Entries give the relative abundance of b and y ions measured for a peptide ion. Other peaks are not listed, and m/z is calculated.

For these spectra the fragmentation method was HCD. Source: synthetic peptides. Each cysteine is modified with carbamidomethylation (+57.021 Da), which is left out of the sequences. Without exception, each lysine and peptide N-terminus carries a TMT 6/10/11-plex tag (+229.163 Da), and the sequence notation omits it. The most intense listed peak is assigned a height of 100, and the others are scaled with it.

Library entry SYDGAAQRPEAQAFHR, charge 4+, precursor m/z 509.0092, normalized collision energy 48
    955.474 | 19 "y8"
    922.447 | 3 "b7"
    858.422 | 4 "y7"
    794.388 | 8 "b6"
    752.373 | 3 "b12(2+)"
    729.379 | 10 "y6"
    723.351 | 23 "b5"
    719.869 | 4 "y13(2+)"
    691.358 | 4 "y12(2+)"
    688.344 | 5 "b11(2+)"
    658.342 | 10 "y5"
    655.839 | 14 "y11(2+)"
    652.825 | 28 "b10(2+)"
    652.314 | 85 "b4"
    620.321 | 6 "y10(2+)"
    595.292 | 96 "b3"
    588.304 | 3 "b9(2+)"
    556.291 | 3 "y9(2+)"
    539.778 | 12 "b8(2+)"
    530.283 | 40 "y4"
    480.266 | 66 "b2"
    478.241 | 2 "y8(2+)"
    459.246 | 38 "y3"
    365.193 | 2 "y6(2+)"
    317.202 | 71 "b1"
    312.178 | 40 "y2"
    230.127 | 7 "y3(2+)"
    175.119 | 100 "y1"
    156.593 | 10 "y2(2+)"

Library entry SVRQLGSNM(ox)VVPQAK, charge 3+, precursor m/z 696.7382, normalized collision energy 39
    1071.611 | 3 "b8"
    957.568 | 1 "b7"
    870.561 | 2 "y6"
    771.493 | 8 "y5"
    708.895 | 6 "b11(2+)"
    694.892 | 3 "y11(2+)"
    672.424 | 100 "y4"
    659.361 | 16 "b10(2+)"
    609.839 | 46 "y9(2+)"
    575.371 | 17 "y3"
    572.372 | 2 "b3"
    536.309 | 48 "b8(2+)"
    479.288 | 3 "b7(2+)"
    447.313 | 37 "y2"
    435.772 | 1 "b6(2+)"
    416.271 | 2 "b2"
    407.261 | 1 "b5(2+)"
    386.250 | 1 "y5(2+)"
    376.276 | 22 "y1"
    350.719 | 2 "b4(2+)"
    336.716 | 27 "y4(2+)"
    317.202 | 2 "b1"
    288.189 | 1 "y3(2+)"
    286.690 | 3 "b3(2+)"

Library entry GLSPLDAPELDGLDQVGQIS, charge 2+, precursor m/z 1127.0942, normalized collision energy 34
    1750.906 | 3 "b15"
    1622.848 | 6 "b14"
    1507.821 | 10 "b13"
    1394.736 | 10 "b12"
    1337.715 | 19 "b11"
    1222.688 | 14 "b10"
    1109.604 | 26 "b9"
    980.561 | 3 "b8"
    916.473 | 5 "y9"
    883.509 | 100 "b7"
    812.472 | 78 "b6"
    697.445 | 20 "b5"
    503.282 | 1 "y5"
    487.308 | 31 "b3"
    400.276 | 10 "b2"
    347.193 | 1 "y3"
    287.192 | 3 "b1"
    219.134 | 5 "y2"
    106.050 | 1 "y1"

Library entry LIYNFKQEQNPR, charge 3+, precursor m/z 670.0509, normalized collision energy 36
    1552.807 | 12 "y10"
    1389.744 | 12 "y9"
    1275.701 | 12 "y8"
    1128.632 | 9 "y7"
    880.513 | 21 "b5"
    868.990 | 71 "b10(2+)"
    833.449 | 76 "y11(2+)"
    811.969 | 47 "b9(2+)"
    776.907 | 56 "y10(2+)"
    771.374 | 32 "y6"
    747.940 | 65 "b8(2+)"
    733.445 | 35 "b4"
    695.375 | 21 "y9(2+)"
    683.418 | 35 "b7(2+)"
    643.316 | 21 "y5"
    638.354 | 38 "y8(2+)"
    619.402 | 88 "b3"
    564.820 | 12 "y7(2+)"
    514.273 | 56 "y4"
    456.338 | 68 "b2"
    386.215 | 9 "y3"
    343.254 | 100 "b1"
    272.172 | 47 "y2"
    175.119 | 41 "y1"

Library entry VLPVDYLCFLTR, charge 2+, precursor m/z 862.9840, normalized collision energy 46
    1396.729 | 2 "y11"
    1283.645 | 5 "y10"
    1186.593 | 1 "y9"
    1087.524 | 3 "y8"
    1029.618 | 2 "b7"
    972.497 | 22 "y7"
    916.534 | 11 "b6"
    809.434 | 3 "y6"
    753.471 | 42 "b5"
    696.350 | 4 "y5"
    638.444 | 4 "b4"
    539.375 | 2 "b3"
    536.319 | 6 "y4"
    442.323 | 43 "b2"
    389.251 | 6 "y3"
    329.239 | 100 "b1"
    276.167 | 8 "y2"
    175.119 | 38 "y1"

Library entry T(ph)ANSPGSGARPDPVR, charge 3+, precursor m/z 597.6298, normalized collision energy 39
    710.825 | 11 "b12(2+)"
    690.853 | 3 "y14(2+)"
    683.296 | 1 "b4"
    655.334 | 3 "y13(2+)"
    604.785 | 1 "b10(2+)"
    598.313 | 11 "y12(2+)"
    596.264 | 2 "b3"
    583.320 | 7 "y5"
    554.797 | 4 "y11(2+)"
    411.184 | 3 "b1"
    371.240 | 100 "y3"
    292.164 | 1 "y5(2+)"
    175.119 | 30 "y1"

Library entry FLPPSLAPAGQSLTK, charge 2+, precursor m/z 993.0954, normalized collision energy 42
    1495.868 | 1 "y13"
    1398.815 | 1 "y12"
    1101.646 | 3 "y9"
    1030.609 | 14 "y8"
    955.581 | 1 "b7"
    933.557 | 2 "y7"
    884.544 | 1 "b6"
    862.520 | 4 "y6"
    805.498 | 1 "y5"
    771.460 | 2 "b5"
    748.438 | 2 "y13(2+)"
    677.440 | 7 "y4"
    590.407 | 5 "y3"
    587.375 | 2 "b3"
    490.323 | 34 "b2"
    477.323 | 12 "y2"
    467.282 | 1 "y7(2+)"
    377.239 | 100 "b1"
    376.276 | 15 "y1"

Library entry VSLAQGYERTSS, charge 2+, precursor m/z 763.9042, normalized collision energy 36
    1198.570 | 100 "y11"
    1111.538 | 30 "y10"
    1077.578 | 27 "b8"
    998.454 | 37 "y9"
    948.535 | 27 "b7"
    927.417 | 18 "y8"
    799.358 | 23 "y7"
    785.472 | 54 "b6"
    728.450 | 42 "b5"
    711.383 | 17 "b11(2+)"
    667.867 | 5 "b10(2+)"
    617.343 | 25 "b9(2+)"
    600.392 | 48 "b4"
    579.273 | 6 "y5"
    529.355 | 36 "b3"
    450.231 | 27 "y4"
    416.271 | 38 "b2"
    329.239 | 52 "b1"
    294.130 | 3 "y3"
    193.082 | 4 "y2"

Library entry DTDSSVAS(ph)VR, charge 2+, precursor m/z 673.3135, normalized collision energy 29
    905.441 | 11 "b7"
    834.404 | 28 "b6"
    785.355 | 10 "y7"
    735.336 | 20 "b5"
    648.304 | 13 "b4"
    561.272 | 100 "b3"
    446.245 | 7 "b2"
    441.186 | 5 "y3"
    345.197 | 29 "b1"
    274.187 | 98 "y2"
    175.119 | 93 "y1"

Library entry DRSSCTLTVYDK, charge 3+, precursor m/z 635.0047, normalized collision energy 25
    1315.677 | 4 "y9"
    1249.641 | 8 "b9"
    1150.572 | 9 "b8"
    1049.525 | 10 "b7"
    967.566 | 6 "y6"
    936.441 | 4 "b6"
    854.482 | 36 "y5"
    779.908 | 8 "y11(2+)"
    764.369 | 68 "b11(2+)"
    753.434 | 37 "y4"
    706.856 | 27 "b10(2+)"
    654.366 | 100 "y3"
    625.324 | 95 "b9(2+)"
    575.790 | 84 "b8(2+)"
    525.266 | 47 "b7(2+)"
    491.303 | 41 "y2"
    468.724 | 10 "b6(2+)"
    377.221 | 7 "y4(2+)"
    376.276 | 50 "y1"
    345.197 | 5 "b1"
    327.687 | 6 "y3(2+)"
    294.669 | 3 "b3(2+)"
    251.153 | 3 "b2(2+)"

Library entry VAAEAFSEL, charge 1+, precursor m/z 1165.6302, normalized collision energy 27
    1034.536 | 70 "b8"
    905.493 | 48 "b7"
    837.399 | 4 "y8"
    818.461 | 98 "b6"
    671.393 | 100 "b5"
    600.355 | 77 "b4"
    471.313 | 35 "b3"
    400.276 | 35 "b2"
    329.239 | 33 "b1"

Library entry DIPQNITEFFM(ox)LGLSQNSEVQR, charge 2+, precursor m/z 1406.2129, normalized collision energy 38
    1434.747 | 2 "b10"
    1287.678 | 3 "b9"
    1230.644 | 6 "y11"
    1140.610 | 5 "b8"
    1117.560 | 11 "y10"
    1060.538 | 3 "y9"
    1011.567 | 3 "b7"
    947.454 | 9 "y8"
    910.520 | 10 "b6"
    860.422 | 4 "y7"
    797.435 | 18 "b5"
    732.363 | 3 "y6"
    683.393 | 9 "b4"
    618.321 | 4 "y5"
    555.334 | 4 "b3"
    531.289 | 3 "y4"
    458.281 | 51 "b2"
    402.246 | 6 "y3"
    345.197 | 100 "b1"
    303.178 | 3 "y2"
    175.119 | 8 "y1"

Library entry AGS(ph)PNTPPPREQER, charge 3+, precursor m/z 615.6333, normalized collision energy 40
    1008.522 | 10 "y8"
    911.469 | 10 "y7"
    814.417 | 5 "y6"
    736.323 | 8 "b5"
    660.836 | 83 "y11(2+)"
    612.310 | 7 "y10(2+)"
    561.263 | 9 "y4"
    555.289 | 14 "y9(2+)"
    525.227 | 4 "b3"
    504.765 | 100 "y8(2+)"
    456.238 | 14 "y7(2+)"
    432.220 | 19 "y3"
    407.712 | 6 "y6(2+)"
    358.229 | 28 "b2"
    301.207 | 17 "b1"
    175.119 | 78 "y1"